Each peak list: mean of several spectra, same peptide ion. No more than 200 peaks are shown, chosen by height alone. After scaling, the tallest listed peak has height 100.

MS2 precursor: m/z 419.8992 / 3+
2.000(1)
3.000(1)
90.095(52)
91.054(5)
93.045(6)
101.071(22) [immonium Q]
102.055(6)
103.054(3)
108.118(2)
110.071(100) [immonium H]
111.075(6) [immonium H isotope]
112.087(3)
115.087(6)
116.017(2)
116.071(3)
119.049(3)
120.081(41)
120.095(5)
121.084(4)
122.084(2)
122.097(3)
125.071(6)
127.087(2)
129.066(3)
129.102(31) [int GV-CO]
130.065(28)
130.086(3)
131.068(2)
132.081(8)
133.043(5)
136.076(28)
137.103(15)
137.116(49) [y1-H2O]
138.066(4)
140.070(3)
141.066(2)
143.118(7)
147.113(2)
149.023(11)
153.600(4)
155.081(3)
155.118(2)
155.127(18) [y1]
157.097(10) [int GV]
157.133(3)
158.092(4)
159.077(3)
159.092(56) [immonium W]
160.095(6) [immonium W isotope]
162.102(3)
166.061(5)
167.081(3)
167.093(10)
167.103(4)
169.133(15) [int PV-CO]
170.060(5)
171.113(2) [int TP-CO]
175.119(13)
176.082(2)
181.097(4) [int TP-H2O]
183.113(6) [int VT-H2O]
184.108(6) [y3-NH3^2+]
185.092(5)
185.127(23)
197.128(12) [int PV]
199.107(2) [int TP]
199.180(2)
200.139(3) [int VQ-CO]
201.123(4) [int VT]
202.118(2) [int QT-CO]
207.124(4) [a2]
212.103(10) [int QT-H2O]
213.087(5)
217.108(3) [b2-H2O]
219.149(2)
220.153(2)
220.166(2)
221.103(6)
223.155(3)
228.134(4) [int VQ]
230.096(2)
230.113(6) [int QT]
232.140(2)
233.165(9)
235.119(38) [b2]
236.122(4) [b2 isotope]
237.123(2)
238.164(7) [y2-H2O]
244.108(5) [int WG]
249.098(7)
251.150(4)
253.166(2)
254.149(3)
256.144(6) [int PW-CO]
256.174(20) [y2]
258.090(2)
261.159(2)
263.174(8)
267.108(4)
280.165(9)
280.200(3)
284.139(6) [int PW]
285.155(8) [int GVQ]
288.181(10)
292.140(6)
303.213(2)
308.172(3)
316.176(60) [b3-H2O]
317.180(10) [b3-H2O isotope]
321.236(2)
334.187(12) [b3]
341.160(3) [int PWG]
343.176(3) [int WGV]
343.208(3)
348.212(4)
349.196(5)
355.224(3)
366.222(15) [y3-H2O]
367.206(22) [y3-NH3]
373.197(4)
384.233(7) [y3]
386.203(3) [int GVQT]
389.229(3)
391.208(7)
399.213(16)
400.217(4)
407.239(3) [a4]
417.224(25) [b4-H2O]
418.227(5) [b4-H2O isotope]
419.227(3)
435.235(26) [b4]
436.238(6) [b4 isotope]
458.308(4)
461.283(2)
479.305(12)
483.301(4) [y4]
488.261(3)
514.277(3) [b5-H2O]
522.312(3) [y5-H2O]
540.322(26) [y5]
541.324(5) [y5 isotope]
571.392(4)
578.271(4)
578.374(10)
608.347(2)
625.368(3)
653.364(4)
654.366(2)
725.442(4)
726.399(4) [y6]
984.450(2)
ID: HPVTPWGVQTK[Label:13C(6)15N(2)]
Posterior probability: 0.99
Mods: a heavy SILAC label on K11; Formula: C52[13C]6H88N14[15N]2O15; Monoisotopic mass: 1256.6757 Da; Share of listed intensity explained: 55%; Protein match: Large ribosomal subunit protein uL2 (rplB, P60422)

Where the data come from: The sample was taken from Escherichia coli. These are HCD spectra.